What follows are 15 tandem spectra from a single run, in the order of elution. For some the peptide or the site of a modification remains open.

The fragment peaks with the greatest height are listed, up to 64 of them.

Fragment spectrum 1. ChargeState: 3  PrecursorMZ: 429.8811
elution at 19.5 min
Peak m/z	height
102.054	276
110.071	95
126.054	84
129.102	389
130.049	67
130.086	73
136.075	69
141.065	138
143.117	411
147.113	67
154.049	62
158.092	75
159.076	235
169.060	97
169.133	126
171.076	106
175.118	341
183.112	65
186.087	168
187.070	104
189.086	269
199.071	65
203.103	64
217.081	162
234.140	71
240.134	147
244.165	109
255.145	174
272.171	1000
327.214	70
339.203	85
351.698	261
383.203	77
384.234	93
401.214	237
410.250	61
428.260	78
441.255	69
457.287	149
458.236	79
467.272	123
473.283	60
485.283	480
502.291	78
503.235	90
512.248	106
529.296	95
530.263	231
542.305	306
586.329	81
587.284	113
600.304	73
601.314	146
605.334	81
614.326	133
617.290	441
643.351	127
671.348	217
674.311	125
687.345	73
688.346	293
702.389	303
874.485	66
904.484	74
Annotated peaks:
175.118: y(1)
272.171: y(2)
401.214: y(3)
617.290: y(5)
327.214: b(2)
384.234: b(3)
485.283: b(4)
542.305: b(5)
671.348: b(6)
158.092: y(1)-NH3
255.145: y(2)-NH3
383.203: y(3)-H2O
512.248: y(4)-H2O
467.272: b(4)-H2O
234.140: b(4)-H2O^2+
457.287: a(4)
643.351: a(6)
102.054: Imm-E
Shortlist:
- (+57.02)-RLGTGESEEPR - more likely than not, 70%
Neutral mass: 1286.621 Da

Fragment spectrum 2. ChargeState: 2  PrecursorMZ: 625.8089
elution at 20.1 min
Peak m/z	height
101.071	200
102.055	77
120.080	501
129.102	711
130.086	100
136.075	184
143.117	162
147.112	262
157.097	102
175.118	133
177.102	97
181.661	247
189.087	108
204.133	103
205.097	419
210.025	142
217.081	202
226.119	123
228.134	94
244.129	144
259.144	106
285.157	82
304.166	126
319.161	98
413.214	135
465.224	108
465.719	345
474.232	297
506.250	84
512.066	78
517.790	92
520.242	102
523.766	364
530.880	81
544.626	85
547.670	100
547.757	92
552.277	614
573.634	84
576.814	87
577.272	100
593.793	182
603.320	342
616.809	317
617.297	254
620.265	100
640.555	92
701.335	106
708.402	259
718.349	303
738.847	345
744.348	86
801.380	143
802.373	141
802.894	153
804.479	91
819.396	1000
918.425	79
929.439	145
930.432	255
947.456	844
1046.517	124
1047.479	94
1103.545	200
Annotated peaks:
147.112: y(1)
319.161: y(2)
603.320: y(4)
718.349: y(5)
819.396: y(6)
947.456: y(7)
474.232: y(7)^2+
1046.517: y(8)
523.766: y(8)^2+
1103.545: y(9)
552.277: y(9)^2+
205.097: b(2)
304.166: b(3)
129.102: y(1)-H2O
130.086: y(1)-NH3
801.380: y(6)-H2O
802.373: y(6)-NH3
929.439: y(7)-H2O
930.432: y(7)-NH3
465.224: y(7)-H2O^2+
465.719: y(7)-NH3^2+
177.102: a(2)
616.809: p-H2O^2+
617.297: p-NH3^2+
157.097: internal-GV
189.087: internal-TD-CO
217.081: internal-TD
228.134: internal-VQ
285.157: internal-GVQ
101.071: Imm-Q
120.080: Imm-F
Shortlist:
- FGVQTDRQD(+57.02)K - more likely than not, 75%
Neutral mass: 1249.603 Da

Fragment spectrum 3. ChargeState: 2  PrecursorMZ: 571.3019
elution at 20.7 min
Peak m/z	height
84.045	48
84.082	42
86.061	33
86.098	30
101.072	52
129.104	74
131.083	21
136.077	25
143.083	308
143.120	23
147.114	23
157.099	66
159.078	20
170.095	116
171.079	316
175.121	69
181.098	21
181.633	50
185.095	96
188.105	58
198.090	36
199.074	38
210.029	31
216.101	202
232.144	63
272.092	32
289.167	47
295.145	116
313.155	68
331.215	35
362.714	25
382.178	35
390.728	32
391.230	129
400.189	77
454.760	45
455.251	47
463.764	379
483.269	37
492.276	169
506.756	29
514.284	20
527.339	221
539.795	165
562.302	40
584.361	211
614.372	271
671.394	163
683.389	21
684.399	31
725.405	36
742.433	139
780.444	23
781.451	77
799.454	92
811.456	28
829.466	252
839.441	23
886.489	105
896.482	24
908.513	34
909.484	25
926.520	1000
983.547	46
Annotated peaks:
175.121: y(1)
232.144: y(2)
331.215: y(3)
527.339: y(5)
614.372: y(6)
742.433: y(7)
829.466: y(8)
926.520: y(9)
463.764: y(9)^2+
514.284: y(10)^2+
216.101: b(2)
313.155: b(3)
400.189: b(4)
725.405: y(7)-NH3
362.714: y(7)-H2O^2+
811.456: y(8)-H2O
908.513: y(9)-H2O
909.484: y(9)-NH3
454.760: y(9)-H2O^2+
455.251: y(9)-NH3^2+
198.090: b(2)-H2O
295.145: b(3)-H2O
382.178: b(4)-H2O
188.105: a(2)
562.302: p-H2O^2+
129.104: internal-VG-CO
157.099: internal-VG
185.095: internal-PS
84.045: Imm-Q-NH3
101.072: Imm-Q
Shortlist:
- (+57.02)-GTPSQSPVVGR - highly likely, 85%
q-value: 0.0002
Neutral mass: 1140.589 Da
Stretches of unproven order: P7-V8

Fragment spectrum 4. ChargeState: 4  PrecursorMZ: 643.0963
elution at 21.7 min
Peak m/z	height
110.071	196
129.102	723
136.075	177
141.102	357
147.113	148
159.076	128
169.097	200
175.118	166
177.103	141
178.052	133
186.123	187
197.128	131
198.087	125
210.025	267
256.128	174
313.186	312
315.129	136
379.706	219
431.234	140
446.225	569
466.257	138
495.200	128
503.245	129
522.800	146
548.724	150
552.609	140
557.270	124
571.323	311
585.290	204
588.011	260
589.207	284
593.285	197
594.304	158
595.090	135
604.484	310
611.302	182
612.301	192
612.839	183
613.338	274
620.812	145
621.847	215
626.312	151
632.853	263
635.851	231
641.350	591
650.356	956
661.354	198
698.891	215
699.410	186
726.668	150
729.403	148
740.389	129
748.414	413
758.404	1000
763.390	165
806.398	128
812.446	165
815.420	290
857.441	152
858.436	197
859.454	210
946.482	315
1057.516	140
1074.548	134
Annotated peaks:
147.113: y(1)
446.225: y(4)
661.354: y(6)
758.404: y(7)
379.706: y(7)^2+
859.454: y(8)
946.482: y(9)
1074.548: y(10)
763.390: y(15)^2+
186.123: b(1)
571.323: b(4)
699.410: b(5)
522.800: b(8)^2+
650.356: b(11)^2+
698.891: b(12)^2+
466.257: b(12)^3+
748.414: b(13)^2+
812.446: b(14)^2+
129.102: y(1)-H2O
740.389: y(7)-H2O
1057.516: y(10)-NH3
641.350: b(11)-H2O^2+
141.102: internal-PA-CO
159.076: internal-AS
169.097: internal-PA
197.128: internal-PV
256.128: internal-PAS
313.186: internal-PSK
612.301: internal-PSKPSD
Shortlist:
- (+57.02)-KKEQKPFTPASPVQSTPSKPSDK - about even, 45%
- KKE(+57.02)QKPFTPASPVQSTPSKPSDK - less likely, 10%
- K(+57.02)KEQKPFTPASPVQSTPSKPSDK - less likely, 10%
Neutral mass: 2568.356 Da

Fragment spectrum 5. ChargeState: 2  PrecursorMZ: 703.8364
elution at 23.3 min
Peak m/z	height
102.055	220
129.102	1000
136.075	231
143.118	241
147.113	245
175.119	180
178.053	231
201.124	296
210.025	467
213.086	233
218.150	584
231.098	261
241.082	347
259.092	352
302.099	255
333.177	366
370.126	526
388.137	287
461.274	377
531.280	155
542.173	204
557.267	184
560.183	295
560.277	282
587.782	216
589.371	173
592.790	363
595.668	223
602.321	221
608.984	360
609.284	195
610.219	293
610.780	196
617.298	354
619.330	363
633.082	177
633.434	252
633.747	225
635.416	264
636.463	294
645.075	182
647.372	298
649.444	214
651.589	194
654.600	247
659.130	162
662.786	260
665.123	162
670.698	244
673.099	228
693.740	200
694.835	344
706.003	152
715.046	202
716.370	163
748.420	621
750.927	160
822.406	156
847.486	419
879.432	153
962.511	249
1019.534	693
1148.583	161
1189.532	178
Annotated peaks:
147.113: y(1)
218.150: y(2)
333.177: y(3)
461.274: y(4)
647.372: y(6)
748.420: y(7)
847.486: y(8)
962.511: y(9)
1019.534: y(10)
1148.583: y(11)
259.092: b(2)
388.137: b(3)
560.183: b(5)
1189.532: b(11)
129.102: y(1)-H2O
201.124: y(2)-NH3
241.082: b(2)-H2O
370.126: b(3)-H2O
542.173: b(5)-H2O
231.098: a(2)
694.835: p-H2O^2+
302.099: internal-EGD
102.055: Imm-E
Shortlist:
- (+27.99)-ETEGDVTSVKDAK - more likely than not, 70%
- ET(+27.99)EGDVTSVKDAK - less likely, 15%
Neutral mass: 1405.658 Da

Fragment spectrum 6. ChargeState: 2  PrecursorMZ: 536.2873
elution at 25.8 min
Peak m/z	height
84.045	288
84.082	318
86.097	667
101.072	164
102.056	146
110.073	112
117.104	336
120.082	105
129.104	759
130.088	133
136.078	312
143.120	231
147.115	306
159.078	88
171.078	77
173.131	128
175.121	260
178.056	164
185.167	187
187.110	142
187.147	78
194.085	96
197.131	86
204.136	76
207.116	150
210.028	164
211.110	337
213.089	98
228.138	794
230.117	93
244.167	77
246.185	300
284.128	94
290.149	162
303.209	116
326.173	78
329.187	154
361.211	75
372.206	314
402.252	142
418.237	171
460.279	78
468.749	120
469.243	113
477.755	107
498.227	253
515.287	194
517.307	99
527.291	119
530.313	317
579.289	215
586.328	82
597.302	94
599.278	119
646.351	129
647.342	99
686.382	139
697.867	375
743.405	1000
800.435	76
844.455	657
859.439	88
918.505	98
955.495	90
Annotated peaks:
147.115: y(1)
246.185: y(2)
418.237: y(3)
517.307: y(4)
646.351: y(5)
743.405: y(6)
372.206: y(6)^2+
844.455: y(7)
228.138: b(2)
329.187: b(3)
129.104: y(1)-H2O
130.088: y(1)-NH3
955.495: y(8)-NH3
477.755: y(8)-H2O^2+
211.110: b(2)-NH3
527.291: p-H2O^2+
498.227: internal-PEVD(+57.02)
597.302: internal-PEVD(+57.02)V
84.045: Imm-E-H2O
84.082: Imm-K-NH3
101.072: Imm-Q
102.056: Imm-E
Shortlist:
- VQTPEVD(+57.02)VK - more likely than not, 65%
- VQTPE(+57.02)VDVK - less likely, 10%
Neutral mass: 1070.560 Da

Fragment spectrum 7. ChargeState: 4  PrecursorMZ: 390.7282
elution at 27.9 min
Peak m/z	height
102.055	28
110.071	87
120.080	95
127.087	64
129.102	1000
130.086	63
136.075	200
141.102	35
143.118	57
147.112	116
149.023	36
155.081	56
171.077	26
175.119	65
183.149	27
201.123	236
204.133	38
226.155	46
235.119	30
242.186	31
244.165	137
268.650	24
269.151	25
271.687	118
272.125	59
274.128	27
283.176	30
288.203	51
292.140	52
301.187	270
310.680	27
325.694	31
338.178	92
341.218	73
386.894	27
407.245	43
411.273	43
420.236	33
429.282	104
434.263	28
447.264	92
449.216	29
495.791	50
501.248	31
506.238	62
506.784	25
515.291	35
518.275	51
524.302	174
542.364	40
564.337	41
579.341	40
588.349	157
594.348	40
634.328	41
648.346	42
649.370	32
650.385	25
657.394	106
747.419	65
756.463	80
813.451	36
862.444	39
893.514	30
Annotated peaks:
147.112: y(1)
244.165: y(2)
301.187: y(3)
429.282: y(4)
542.364: y(5)
271.687: y(5)^2+
657.394: y(6)
756.463: y(7)
893.514: y(8)
447.264: y(8)^2+
495.791: y(9)^2+
524.302: y(10)^2+
588.349: y(11)^2+
272.125: b(2)
130.086: y(1)-NH3
226.155: y(2)-H2O
283.176: y(3)-H2O
411.273: y(4)-H2O
515.291: y(10)-H2O^2+
579.341: y(11)-H2O^2+
649.370: b(6)-H2O
129.102: a(1)
127.087: internal-GP-CO
155.081: internal-GP
235.119: internal-PH
242.186: internal-LK
292.140: internal-GPH
420.236: internal-KGPH
449.216: internal-PHVD
110.071: Imm-H
Shortlist:
- (+57.02)-VDLKGPHVDLKGPK - about even, 60%
- VD(+57.02)LKGPHVDLKGPK - less likely, 15%
Neutral mass: 1558.884 Da

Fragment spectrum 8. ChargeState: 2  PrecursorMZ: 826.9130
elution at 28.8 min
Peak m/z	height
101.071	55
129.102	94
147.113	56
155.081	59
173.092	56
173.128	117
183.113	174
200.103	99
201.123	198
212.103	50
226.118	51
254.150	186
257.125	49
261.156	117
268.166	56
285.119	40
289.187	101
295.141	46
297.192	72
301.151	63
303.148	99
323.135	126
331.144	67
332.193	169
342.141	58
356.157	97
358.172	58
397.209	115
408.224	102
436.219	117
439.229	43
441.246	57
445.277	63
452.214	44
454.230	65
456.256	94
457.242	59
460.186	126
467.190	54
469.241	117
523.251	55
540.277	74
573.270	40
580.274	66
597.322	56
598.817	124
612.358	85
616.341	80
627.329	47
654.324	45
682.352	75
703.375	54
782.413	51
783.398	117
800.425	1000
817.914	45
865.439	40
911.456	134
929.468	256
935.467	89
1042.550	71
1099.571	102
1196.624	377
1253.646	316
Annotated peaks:
456.256: y(4)
612.358: y(5)
597.322: y(10)^2+
331.144: b(2)
460.186: b(3)
573.270: b(4)
439.229: y(4)-NH3
935.467: y(8)-NH3
303.148: a(2)
817.914: p-H2O^2+
101.071: Imm-Q
Shortlist:
- (+57.02)-C(+57.02)LELQPQDRPPSR - about even, 40%
Neutral mass: 1651.811 Da

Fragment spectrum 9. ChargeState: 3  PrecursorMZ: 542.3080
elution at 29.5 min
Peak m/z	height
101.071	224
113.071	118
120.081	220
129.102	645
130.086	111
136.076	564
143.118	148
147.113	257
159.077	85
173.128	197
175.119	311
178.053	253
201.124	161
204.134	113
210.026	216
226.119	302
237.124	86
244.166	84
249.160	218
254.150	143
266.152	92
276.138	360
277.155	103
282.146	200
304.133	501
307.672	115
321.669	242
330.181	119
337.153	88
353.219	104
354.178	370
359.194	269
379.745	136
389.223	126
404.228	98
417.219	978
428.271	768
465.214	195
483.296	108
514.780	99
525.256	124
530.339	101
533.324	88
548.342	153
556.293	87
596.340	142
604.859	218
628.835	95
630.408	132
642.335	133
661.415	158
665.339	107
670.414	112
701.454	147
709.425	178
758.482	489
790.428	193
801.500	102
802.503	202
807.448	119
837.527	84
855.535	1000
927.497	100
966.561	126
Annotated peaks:
147.113: y(1)
548.342: y(5)
758.482: y(7)
379.745: y(7)^2+
855.535: y(8)
428.271: y(8)^2+
604.859: y(11)^2+
304.133: b(2)
417.219: b(3)
642.335: b(5)
129.102: y(1)-H2O
130.086: y(1)-NH3
530.339: y(5)-H2O
837.527: y(8)-H2O
966.561: y(9)-NH3
483.296: y(9)-H2O^2+
596.340: y(11)-NH3^2+
353.219: b(3)-CH4SO
276.138: a(2)
389.223: a(3)
226.119: internal-PQ
354.178: internal-PQQ
101.071: Imm-Q
Shortlist:
- (+57.02)-M(+15.99)VIPQQPPLTATKK - more likely than not, 70%
Neutral mass: 1623.902 Da

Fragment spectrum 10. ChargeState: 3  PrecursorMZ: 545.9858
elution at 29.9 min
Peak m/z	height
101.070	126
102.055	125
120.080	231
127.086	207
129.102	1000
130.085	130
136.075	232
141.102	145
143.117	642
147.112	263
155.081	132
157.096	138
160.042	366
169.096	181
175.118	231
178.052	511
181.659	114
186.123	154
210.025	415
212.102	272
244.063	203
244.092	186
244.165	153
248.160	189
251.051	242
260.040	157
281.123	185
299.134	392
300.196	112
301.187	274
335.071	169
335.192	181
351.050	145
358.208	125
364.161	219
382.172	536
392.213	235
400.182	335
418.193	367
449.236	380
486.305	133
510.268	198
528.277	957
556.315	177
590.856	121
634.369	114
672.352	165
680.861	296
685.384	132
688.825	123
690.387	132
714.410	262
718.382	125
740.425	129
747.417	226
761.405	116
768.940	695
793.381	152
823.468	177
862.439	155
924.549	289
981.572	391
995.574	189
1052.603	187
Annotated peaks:
147.112: y(1)
244.165: y(2)
301.187: y(3)
486.305: y(4)
300.196: y(5)^2+
714.410: y(6)
981.572: y(9)
1052.603: y(10)
590.856: y(11)^2+
740.425: y(14)^2+
768.940: y(15)^2+
157.096: b(2)
823.468: b(9)
130.085: y(1)-NH3
129.102: a(2)
186.123: a(3)
244.092: internal-GGE
102.055: Imm-E
Shortlist:
- VGGEIKAPAVDIK(+57.02)GPK - more likely than not, 70%
Neutral mass: 1634.936 Da

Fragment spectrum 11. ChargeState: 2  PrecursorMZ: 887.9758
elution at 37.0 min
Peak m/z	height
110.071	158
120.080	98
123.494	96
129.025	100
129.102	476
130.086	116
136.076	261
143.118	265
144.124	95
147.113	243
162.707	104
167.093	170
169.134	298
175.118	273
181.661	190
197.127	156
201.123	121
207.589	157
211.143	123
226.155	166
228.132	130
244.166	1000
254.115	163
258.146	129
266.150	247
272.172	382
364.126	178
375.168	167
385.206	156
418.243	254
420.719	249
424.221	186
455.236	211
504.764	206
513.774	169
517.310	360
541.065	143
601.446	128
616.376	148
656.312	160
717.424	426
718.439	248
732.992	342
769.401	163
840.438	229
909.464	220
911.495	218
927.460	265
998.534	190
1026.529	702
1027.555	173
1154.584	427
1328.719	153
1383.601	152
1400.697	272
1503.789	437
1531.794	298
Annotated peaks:
147.113: y(1)
244.166: y(2)
656.312: b(5)
769.401: b(6)
840.438: b(7)
420.719: b(7)^2+
927.460: b(8)
1026.529: b(9)
513.774: b(9)^2+
1154.584: b(10)
1531.794: b(13)
129.102: y(1)-H2O
130.086: y(1)-NH3
226.155: y(2)-H2O
909.464: b(8)-H2O
455.236: b(8)-H2O^2+
504.764: b(9)-H2O^2+
1400.697: b(12)-H2O
998.534: a(9)
1503.789: a(13)
258.146: internal-ASV
136.076: Imm-Y
Shortlist:
- NRAE(+57.02)QLASVQYTLPK - about even, 50%
- (+57.02)-NRAEQLASVQYTLPK - less likely, 10%
Neutral mass: 1773.937 Da

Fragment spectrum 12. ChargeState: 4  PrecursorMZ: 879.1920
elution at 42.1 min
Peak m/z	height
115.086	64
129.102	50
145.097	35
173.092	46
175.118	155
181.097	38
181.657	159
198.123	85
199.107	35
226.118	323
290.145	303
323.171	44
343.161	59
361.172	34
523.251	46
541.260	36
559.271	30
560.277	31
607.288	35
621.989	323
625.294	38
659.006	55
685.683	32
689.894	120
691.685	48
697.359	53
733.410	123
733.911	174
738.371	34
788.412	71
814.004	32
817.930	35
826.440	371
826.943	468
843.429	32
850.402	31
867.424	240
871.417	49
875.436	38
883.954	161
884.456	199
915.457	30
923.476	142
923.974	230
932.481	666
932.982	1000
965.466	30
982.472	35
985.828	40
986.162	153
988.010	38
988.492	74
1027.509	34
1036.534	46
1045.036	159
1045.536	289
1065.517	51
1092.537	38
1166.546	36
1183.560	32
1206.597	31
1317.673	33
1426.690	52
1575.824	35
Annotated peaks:
175.118: y(1)
290.145: y(2)
689.894: y(12)^2+
733.410: y(13)^2+
826.440: y(15)^2+
883.954: y(16)^2+
932.481: y(17)^2+
621.989: y(17)^3+
1045.036: y(19)^2+
985.828: y(28)^3+
173.092: b(2)
361.172: b(4)
559.271: b(6)
1183.560: b(13)
817.930: y(15)-NH3^2+
875.436: y(16)-NH3^2+
923.476: y(17)-H2O^2+
923.974: y(17)-NH3^2+
343.161: b(4)-H2O
541.260: b(6)-H2O
145.097: a(2)
181.097: internal-TP-H2O
198.123: internal-PQ-CO
199.107: internal-TP
226.118: internal-PQ
323.171: internal-PPQ
733.911: y(13)^2+ M+1
826.943: y(15)^2+ M+1
884.456: y(16)^2+ M+1
932.982: y(17)^2+ M+1
1045.536: y(19)^2+ M+1
Shortlist:
- TASTPTPPQTGGSLEPQPN(+0.98)GESPQVAVIIRPDDR - highly likely, 90%
Neutral mass: 3512.739 Da
Stretches of unproven order: T1-A2, S3-T4, P5-T6, P7-S13, L14-E15, P16-Q17, G20-E21, P23-D32

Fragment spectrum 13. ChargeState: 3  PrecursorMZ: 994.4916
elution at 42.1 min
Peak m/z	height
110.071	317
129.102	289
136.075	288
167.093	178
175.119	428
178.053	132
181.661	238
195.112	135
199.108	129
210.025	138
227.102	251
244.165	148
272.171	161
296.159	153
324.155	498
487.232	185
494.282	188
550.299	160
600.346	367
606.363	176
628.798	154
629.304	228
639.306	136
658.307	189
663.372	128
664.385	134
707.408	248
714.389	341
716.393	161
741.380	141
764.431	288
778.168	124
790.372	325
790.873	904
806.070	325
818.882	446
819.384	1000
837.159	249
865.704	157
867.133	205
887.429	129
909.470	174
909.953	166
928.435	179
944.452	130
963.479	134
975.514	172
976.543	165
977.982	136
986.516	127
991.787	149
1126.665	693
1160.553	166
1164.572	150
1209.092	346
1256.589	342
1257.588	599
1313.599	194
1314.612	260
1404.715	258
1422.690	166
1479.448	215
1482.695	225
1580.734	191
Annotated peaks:
175.119: y(1)
600.346: y(5)
714.389: y(6)
944.452: y(8)
1256.589: y(11)
628.798: y(11)^2+
1482.695: y(13)
790.372: y(14)^2+
550.299: b(4)
764.431: b(6)
324.155: internal-EPP
110.071: Imm-H
629.304: y(11)^2+ M+1
Shortlist:
- ELLH(+57.02)ITPGGGLQEPPEPSQDDNPTQVR - less likely, 15%
- E(+57.02)LLHITPGGGLQEPPEPSQDDNPTQVR - less likely, 10%
- (+57.02)-ELLHITPGGGLQEPPEPSQDDNPTQVR - less likely, 5%
Neutral mass: 2980.453 Da

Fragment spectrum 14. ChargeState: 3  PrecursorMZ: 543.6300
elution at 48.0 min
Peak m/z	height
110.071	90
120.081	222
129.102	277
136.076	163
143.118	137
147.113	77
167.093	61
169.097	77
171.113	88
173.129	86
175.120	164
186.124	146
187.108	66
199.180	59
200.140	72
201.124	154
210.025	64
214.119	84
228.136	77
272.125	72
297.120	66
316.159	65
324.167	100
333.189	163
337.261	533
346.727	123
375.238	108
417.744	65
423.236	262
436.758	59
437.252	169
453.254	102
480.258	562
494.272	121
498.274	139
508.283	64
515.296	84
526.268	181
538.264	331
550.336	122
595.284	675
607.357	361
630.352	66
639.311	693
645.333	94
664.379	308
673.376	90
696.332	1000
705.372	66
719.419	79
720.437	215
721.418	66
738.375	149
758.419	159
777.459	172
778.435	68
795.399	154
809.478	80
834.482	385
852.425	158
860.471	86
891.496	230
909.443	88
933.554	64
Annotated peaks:
175.120: y(1)
423.236: y(3)
595.284: y(4)
696.332: y(5)
795.399: y(6)
909.443: y(7)
187.108: b(2)
324.167: b(3)
437.252: b(4)
550.336: b(5)
607.357: b(6)
720.437: b(7)
834.482: b(8)
417.744: b(8)^2+
933.554: b(9)
169.097: b(2)-H2O
110.071: Imm-H
120.081: Imm-F
Shortlist:
- VSHLLGINVTD(+57.02)FTR - less likely, 35%
Neutral mass: 1627.868 Da

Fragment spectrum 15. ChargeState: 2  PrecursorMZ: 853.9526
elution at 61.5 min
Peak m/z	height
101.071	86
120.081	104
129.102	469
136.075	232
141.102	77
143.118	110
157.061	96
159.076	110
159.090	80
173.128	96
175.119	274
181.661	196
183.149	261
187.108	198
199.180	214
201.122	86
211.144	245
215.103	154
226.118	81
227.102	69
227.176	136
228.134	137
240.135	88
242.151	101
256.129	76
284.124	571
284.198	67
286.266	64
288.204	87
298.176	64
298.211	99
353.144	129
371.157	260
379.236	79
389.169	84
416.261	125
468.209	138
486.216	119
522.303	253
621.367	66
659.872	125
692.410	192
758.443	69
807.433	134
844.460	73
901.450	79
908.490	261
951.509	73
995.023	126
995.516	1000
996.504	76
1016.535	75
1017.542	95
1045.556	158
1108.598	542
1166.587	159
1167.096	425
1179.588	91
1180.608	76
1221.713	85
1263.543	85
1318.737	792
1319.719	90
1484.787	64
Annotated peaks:
175.119: y(1)
288.204: y(2)
522.303: y(4)
621.367: y(5)
692.410: y(6)
807.433: y(7)
908.490: y(8)
995.516: y(9)
1108.598: y(10)
1318.737: y(12)
659.872: y(12)^2+
215.103: b(2)
389.169: b(4)
486.216: b(5)
284.124: b(3)-H2O
371.157: b(4)-H2O
468.209: b(5)-H2O
187.108: a(2)
173.128: internal-LS-CO
183.149: internal-PL-CO
199.180: internal-LL-CO
201.122: internal-LS
211.144: internal-PL
227.176: internal-LL
298.176: internal-SPL
120.081: Imm-F
Shortlist:
- (+27.99)-SVSSPLLSTDAVSFLR - about even, 60%
- SVS(+27.99)SPLLSTDAVSFLR - less likely, 10%
- SVSS(+27.99)PLLSTDAVSFLR - less likely, 10%
- S(+27.99)VSSPLLSTDAVSFLR - less likely, 10%
Neutral mass: 1705.891 Da

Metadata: This one is from Mus musculus. Conditions of this sample: material: keratinocytes; genotype: Cre-inducible TurboID-MAP3K1 transgenic. Digestion: trypsin. MS instrument: Orbitrap Eclipse | fragmentation: HCD.